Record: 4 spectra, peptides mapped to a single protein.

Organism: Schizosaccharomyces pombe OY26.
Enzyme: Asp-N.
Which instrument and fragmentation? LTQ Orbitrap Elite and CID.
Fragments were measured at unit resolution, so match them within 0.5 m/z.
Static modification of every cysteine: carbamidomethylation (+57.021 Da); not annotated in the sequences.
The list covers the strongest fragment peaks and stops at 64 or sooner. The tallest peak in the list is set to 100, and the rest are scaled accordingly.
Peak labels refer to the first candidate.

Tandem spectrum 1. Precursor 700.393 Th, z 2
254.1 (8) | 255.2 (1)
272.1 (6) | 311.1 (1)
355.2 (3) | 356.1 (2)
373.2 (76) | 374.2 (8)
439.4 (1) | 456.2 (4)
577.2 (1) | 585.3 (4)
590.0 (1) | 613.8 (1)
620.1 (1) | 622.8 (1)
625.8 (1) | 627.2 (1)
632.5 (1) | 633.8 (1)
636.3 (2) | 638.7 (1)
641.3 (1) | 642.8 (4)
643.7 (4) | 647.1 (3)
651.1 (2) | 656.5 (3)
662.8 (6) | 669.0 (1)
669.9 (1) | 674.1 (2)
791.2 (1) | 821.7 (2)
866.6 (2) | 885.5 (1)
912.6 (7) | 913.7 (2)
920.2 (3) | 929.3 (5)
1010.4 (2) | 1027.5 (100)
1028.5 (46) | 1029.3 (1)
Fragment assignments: 373.2 -> y3 +PRT | 929.3 -> y7 | 1028.5 -> y8 +V | 642.8 -> y10 2+ +KK | 912.6 -> b7 | 1027.5 -> b8 +D | 456.2 -> y7-H2O 2+ | 374.2 -> y3 isotope | 913.7 -> b7 isotope
Best candidate: DKKVRVWDPRT
Match confidence: confident

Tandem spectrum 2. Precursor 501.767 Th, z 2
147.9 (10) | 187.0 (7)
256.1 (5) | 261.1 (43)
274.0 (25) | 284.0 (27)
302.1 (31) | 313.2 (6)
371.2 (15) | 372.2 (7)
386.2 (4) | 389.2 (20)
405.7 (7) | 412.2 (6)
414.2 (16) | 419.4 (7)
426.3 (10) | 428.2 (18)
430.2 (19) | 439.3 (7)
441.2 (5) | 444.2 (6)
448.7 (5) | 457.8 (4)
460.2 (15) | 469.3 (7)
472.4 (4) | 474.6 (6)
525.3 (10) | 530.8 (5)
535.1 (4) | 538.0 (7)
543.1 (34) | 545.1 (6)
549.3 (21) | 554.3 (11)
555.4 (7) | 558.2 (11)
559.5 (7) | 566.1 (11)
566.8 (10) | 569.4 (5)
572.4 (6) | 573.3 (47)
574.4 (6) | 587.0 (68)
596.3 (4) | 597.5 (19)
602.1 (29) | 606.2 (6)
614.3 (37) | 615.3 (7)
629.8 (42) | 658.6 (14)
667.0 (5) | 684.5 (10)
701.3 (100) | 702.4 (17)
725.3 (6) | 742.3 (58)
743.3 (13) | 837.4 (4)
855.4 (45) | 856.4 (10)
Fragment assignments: 147.9 -> y1 +E | 261.1 -> y2 +L | 389.2 -> y3 +Q | 460.2 -> y4 +A | 573.3 -> y5 +I | 701.3 -> y6 +K | 444.2 -> y7 2+ +W | 302.1 -> b2 +DW | 430.2 -> b3 +K | 543.1 -> b4 +I | 614.3 -> b5 +A | 742.3 -> b6 +Q | 855.4 -> b7 +L | 428.2 -> b7 2+ | 371.2 -> y3-H2O | 284.0 -> b2-H2O | 412.2 -> b3-H2O | 525.3 -> b4-H2O | 596.3 -> b5-H2O | 725.3 -> b6-NH3 | 837.4 -> b7-H2O | 274.0 -> a2 | 574.4 -> y5 isotope | 615.3 -> b5 isotope | 702.4 -> y6 isotope | 743.3 -> b6 isotope | 856.4 -> b7 isotope
Best candidate: DWKIAQLE
Match confidence: confident

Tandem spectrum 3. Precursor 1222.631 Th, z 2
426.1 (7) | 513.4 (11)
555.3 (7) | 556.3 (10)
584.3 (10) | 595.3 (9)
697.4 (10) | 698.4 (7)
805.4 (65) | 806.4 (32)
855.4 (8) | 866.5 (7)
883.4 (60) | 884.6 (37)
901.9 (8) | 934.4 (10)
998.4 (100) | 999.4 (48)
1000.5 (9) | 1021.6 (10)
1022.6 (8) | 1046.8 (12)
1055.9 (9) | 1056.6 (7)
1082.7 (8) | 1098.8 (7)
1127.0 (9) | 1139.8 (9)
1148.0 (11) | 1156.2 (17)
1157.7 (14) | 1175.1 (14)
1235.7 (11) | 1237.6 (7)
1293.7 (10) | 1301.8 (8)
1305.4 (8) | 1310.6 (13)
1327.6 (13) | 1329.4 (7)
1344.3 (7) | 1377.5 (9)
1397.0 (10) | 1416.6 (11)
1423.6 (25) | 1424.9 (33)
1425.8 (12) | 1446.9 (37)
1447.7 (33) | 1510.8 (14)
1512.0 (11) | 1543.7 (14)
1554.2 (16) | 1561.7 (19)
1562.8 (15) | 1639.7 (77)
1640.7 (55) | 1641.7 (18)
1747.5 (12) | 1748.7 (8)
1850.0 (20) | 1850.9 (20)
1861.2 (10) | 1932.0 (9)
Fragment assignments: 595.3 -> y6 | 805.4 -> y8 +PI | 934.4 -> y9 +E | 1021.6 -> y10 +S | 1446.9 -> y14 | 1561.7 -> y15 +D | 1932.0 -> y18 +ALW | 513.4 -> b4 | 584.3 -> b5 +A | 697.4 -> b6 +L | 883.4 -> b7 +W | 998.4 -> b8 +D | 1310.6 -> b11 +PTN | 1423.6 -> b12 +L | 1510.8 -> b13 +S | 1639.7 -> b14 +E | 1850.0 -> b16 +PI | 1543.7 -> y15-H2O | 1156.2 -> y21-H2O 2+ | 866.5 -> b7-NH3 | 556.3 -> a5 | 855.4 -> a7 | 806.4 -> y8 isotope | 884.6 -> b7 isotope | 999.4 -> b8 isotope | 1022.6 -> y10 isotope | 1447.7 -> y14 isotope | 1512.0 -> b13 isotope | 1562.8 -> y15 isotope | 1640.7 -> b14 isotope | 1850.9 -> b16 isotope
Best candidate: DRQIALWDPTNLSEPIGGFTTL
Match confidence: confident

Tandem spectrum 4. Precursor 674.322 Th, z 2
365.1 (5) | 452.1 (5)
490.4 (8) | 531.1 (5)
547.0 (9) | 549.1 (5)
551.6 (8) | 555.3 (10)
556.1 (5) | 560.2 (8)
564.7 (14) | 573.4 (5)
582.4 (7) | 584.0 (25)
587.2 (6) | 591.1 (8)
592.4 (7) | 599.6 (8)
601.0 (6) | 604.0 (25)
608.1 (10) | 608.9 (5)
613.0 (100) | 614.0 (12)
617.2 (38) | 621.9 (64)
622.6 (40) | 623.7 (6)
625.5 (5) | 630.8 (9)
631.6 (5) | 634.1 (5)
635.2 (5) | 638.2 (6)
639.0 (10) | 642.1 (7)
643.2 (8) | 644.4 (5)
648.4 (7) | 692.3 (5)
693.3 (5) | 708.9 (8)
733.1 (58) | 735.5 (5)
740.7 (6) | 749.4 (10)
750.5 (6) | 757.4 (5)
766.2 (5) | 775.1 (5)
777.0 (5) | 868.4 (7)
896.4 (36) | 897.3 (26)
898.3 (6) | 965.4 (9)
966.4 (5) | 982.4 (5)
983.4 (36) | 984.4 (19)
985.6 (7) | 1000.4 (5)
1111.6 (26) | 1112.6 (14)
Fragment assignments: 452.1 -> y4 | 757.4 -> y7 +TGF | 617.2 -> y11 2+ | 490.4 -> b4 | 692.3 -> b6 +TT | 749.4 -> b7 +G | 896.4 -> b8 +F | 983.4 -> b9 +S | 1111.6 -> b10 +K | 621.9 -> b11 2+ +M | 573.4 -> b5-H2O | 965.4 -> b9-H2O | 897.3 -> b8 isotope | 984.4 -> b9 isotope | 1112.6 -> b10 isotope
Best candidate: DRFATTGFSKMS
Match confidence: confident

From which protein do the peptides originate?
Coronin-like protein crn1 (crn1, O13923).

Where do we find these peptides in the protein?
DKKVRVWDPRT (197-207), DRFATTGFSKMS (232-243), DRQIALWDPTNLSEPIGGFTTL (244-265), DWKIAQLE (579-586).

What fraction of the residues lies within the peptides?
The protein has 601 residues and they cover 53 of them (9%).